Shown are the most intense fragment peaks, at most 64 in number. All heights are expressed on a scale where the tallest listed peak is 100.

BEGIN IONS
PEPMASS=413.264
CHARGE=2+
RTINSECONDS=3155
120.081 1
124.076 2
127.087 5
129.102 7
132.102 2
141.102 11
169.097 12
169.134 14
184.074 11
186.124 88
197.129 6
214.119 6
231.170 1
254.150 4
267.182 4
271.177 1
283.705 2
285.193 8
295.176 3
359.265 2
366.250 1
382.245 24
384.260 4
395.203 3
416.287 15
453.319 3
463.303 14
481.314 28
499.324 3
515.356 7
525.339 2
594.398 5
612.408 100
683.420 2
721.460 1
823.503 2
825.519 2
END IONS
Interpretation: NVPVGKVL, 99%
Elemental formula: C38H68N10O10
Theoretical neutral mass: 824.5120 Da
Explained intensity: 77%
Bonds covered: 6 of 7
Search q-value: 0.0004
Source protein: E3 ubiquitin-protein ligase UBR5 (UBR5, O95071)
Observed mass: 824.513 Da
Fragment annotation: 132.10 -> y1, 231.17 -> y2, 359.27 -> y3, 416.29 -> y4, 515.36 -> y5, 612.41 -> y6, 214.12 -> b2, 186.12 -> a2, 825.52 -> parent, 169.13 -> int(VP-CO), 197.13 -> int(VP), 254.15 -> int(PVG), 285.19 -> int(VGK), 382.25 -> int(PVGK), 384.26 -> int(VGKV), 481.31 -> int(PVGKV)

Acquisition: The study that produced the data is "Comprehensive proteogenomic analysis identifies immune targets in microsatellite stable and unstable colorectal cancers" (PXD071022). The sample was prepared from Homo sapiens. Sample details: material: primary tumor tissue (colon); clinical group: colorectal adenocarcinoma; extract: HLA class I peptides (W6/32 immunoprecipitation). No enzymatic digestion preceded the measurement of these peptides. The instrument in this experiment was Orbitrap Ascend.